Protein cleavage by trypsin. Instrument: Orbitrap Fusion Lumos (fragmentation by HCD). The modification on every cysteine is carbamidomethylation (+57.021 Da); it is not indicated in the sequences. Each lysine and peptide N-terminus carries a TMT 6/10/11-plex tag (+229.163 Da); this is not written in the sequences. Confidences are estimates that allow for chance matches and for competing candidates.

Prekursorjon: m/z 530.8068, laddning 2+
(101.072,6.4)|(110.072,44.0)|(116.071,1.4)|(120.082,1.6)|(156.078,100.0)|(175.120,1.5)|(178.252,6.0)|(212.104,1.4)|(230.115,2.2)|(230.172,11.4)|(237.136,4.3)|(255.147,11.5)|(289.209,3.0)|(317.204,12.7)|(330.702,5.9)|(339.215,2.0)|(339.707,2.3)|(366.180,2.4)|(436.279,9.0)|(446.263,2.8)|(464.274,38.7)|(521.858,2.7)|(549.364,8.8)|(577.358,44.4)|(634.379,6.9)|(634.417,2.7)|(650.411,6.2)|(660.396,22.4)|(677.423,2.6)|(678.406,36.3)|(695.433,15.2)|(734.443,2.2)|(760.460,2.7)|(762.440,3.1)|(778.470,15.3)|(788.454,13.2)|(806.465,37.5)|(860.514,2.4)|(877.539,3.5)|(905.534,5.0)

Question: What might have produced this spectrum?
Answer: SFLTQVH
Chance of being right: 99%

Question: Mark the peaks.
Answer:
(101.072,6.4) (Q immonium)|(110.072,44.0) (H immonium)|(116.071,1.4) (n/a)|(120.082,1.6) (F immonium)|(156.078,100.0) (y1)|(175.120,1.5) (n/a)|(178.252,6.0) (n/a)|(212.104,1.4) (int(TQ-18))|(230.115,2.2) (int(TQ))|(230.172,11.4) (tag ion)|(237.136,4.3) (y2-18)|(255.147,11.5) (y2)|(289.209,3.0) (a1)|(317.204,12.7) (b1)|(330.702,5.9) (n/a)|(339.215,2.0) (n/a)|(339.707,2.3) (n/a)|(366.180,2.4) (y3-17)|(436.279,9.0) (a2)|(446.263,2.8) (b2-18)|(464.274,38.7) (b2)|(521.858,2.7) (n/a)|(549.364,8.8) (a3)|(577.358,44.4) (b3)|(634.379,6.9) (n/a)|(634.417,2.7) (n/a)|(650.411,6.2) (a4)|(660.396,22.4) (b4-18)|(677.423,2.6) (n/a)|(678.406,36.3) (b4)|(695.433,15.2) (n/a)|(734.443,2.2) (n/a)|(760.460,2.7) (n/a)|(762.440,3.1) (n/a)|(778.470,15.3) (a5)|(788.454,13.2) (b5-18)|(806.465,37.5) (b5)|(860.514,2.4) (n/a)|(877.539,3.5) (a6)|(905.534,5.0) (b6)

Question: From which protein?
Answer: Glutamine amidotransferase of anthranilate synthase (Dhaf_4376, B8FVH9), residues 189 to 195.

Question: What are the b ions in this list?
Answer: b1, b2, b3, b4, b5 and b6.

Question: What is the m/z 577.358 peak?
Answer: m/z 577.358, ion b3, the first 3 residues (SFL), charge 1+.

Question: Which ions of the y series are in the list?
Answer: y1 and y2.